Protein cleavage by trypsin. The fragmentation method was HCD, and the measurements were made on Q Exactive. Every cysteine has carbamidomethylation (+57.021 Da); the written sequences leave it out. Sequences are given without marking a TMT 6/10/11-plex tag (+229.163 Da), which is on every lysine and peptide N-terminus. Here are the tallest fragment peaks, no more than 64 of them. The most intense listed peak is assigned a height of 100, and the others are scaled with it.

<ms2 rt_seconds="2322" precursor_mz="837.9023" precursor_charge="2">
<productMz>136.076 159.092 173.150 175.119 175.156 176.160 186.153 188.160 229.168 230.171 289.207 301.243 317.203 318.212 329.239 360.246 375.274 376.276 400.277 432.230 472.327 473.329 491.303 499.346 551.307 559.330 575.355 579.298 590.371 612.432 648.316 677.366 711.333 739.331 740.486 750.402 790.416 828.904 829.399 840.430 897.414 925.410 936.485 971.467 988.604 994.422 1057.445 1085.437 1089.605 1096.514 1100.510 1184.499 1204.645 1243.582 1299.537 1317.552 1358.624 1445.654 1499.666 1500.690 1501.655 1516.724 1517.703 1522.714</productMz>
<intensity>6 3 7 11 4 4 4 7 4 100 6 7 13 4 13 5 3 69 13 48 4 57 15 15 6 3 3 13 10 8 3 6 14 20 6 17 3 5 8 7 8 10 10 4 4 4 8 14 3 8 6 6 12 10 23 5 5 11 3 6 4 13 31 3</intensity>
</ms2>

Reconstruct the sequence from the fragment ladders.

With m/z 837.9023 and charge 2+, the precursor has a neutral mass of 1673.790 Da.

The y ladder begins at 19.018 (water plus a proton) and is read from the C-terminus:
y1 376.276: +357.258 = K(+229.16)
y2 491.303: +115.027 = D
y3 590.371: +99.068 = V
y4 750.402: +160.031 = C(+57.02)
y5 936.485: +186.083 = W
y6 1096.514: +160.029 = C(+57.02)
y7 1243.582: +147.068 = F
What remains between the final y ion and the whole peptide (MH+)? 431.22 = a gap that could be D + S, after taking off the terminal +229.16

Take a proton (1.007) as the start and read the b series from the N-terminus:
b1 317.203: +316.196 = S with the terminal +229.16
b2 432.230: +115.027 = D
b3 579.298: +147.068 = F
b4 739.331: +160.033 = C(+57.02)
b5 925.410: +186.079 = W
b6 1085.437: +160.027 = C(+57.02)
b7 1184.499: +99.062 = V
b8 1299.537: +115.038 = D
MH+ - H2O - last b ion: 357.25 = K(+229.16)

The assignment is SDFCWCVDK, and calculation gives its mass as 1673.795 Da.

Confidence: high
Annotation: 376.28 = y1, 491.30 = y2, 590.37 = y3, 750.40 = y4, 936.49 = y5, 1096.51 = y6, 1243.58 = y7, 317.20 = b1, 432.23 = b2, 579.30 = b3, 739.33 = b4, 925.41 = b5, 1085.44 = b6, 1184.50 = b7, 1299.54 = b8, 289.21 = a1, 551.31 = a3, 711.33 = a4, 897.41 = a5, 1057.45 = a6, 828.90 = p-H2O++, 829.40 = p-NH3++, 159.09 = imm. W, 230.17 = whole tag